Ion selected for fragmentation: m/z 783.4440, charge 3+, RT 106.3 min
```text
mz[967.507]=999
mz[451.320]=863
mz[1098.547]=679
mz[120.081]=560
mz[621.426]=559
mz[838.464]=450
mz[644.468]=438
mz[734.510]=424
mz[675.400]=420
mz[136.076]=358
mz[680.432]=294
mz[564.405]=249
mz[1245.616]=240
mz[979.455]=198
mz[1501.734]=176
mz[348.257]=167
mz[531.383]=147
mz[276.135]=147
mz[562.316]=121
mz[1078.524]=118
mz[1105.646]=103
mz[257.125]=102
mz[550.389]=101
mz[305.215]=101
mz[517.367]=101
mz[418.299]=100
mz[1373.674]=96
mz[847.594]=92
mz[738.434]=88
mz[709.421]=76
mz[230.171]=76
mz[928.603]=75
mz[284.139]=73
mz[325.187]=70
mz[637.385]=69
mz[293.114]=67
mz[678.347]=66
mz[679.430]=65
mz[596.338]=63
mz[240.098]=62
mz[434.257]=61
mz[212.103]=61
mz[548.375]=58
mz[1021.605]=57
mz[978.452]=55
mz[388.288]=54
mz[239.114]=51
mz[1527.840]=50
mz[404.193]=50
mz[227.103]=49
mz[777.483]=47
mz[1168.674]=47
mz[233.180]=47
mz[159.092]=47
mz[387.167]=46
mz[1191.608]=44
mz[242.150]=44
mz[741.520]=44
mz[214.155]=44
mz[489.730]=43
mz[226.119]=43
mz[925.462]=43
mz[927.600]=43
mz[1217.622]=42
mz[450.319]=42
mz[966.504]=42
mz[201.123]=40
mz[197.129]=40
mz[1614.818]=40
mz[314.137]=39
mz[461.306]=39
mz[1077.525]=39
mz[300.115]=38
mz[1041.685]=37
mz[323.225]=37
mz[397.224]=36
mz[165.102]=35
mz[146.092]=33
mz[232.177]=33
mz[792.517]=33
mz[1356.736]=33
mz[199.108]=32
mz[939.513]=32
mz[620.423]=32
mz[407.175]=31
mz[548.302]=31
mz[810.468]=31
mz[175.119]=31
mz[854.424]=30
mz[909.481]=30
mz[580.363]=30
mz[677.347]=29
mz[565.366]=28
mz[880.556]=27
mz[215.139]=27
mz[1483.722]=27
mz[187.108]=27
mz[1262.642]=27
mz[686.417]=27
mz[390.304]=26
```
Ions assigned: 451.320 -> y1 +K(tmtpro), 564.405 -> y2 +I, 621.426 -> y3 +G, 734.510 -> y4 +L, 847.594 -> y5 +I, 596.338 -> y12^3+, 434.257 -> b1 +(tmtpro)-E, 562.316 -> b2 +Q, 675.400 -> b3 +L, 838.464 -> b4 +Y, 967.507 -> b5 +E, 1098.547 -> b6 +M, 1245.616 -> b7 +F, 1373.674 -> b8 +Q, 1501.734 -> b9 +Q, 1614.818 -> b10 +I, 1483.722 -> b9-18, 810.468 -> a4, 939.513 -> a5, 1217.622 -> a7, 214.155 -> internal QL-28, 242.150 -> internal QL, 257.125 -> internal QQ, 276.135 -> internal FQ, 293.114 -> internal YE, 404.193 -> internal FQQ, 407.175 -> internal MFQ, 120.081 -> immonium F, 136.076 -> immonium Y, 305.215 -> tag ion
Candidate peptides: {"(tmtpro)-EQLYEMFQQILGIK(tmtpro)": "high, 99%"}
Modified residues: a TMTpro tag on the N-terminus and a TMTpro tag on K14 | Error: -0.2 ppm | Backbone bonds with an ion: 13 of 13 | Observed mass: 2347.310 Da | Order taken from the database: none

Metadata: Sample: Rattus norvegicus. Sample details: material: hippocampus; time: aged (70 weeks old at start); tmt mix: ethanol gavage and water gavage rats; fraction: 4. Cleaved with trypsin. The peptides were measured on Q Exactive HF.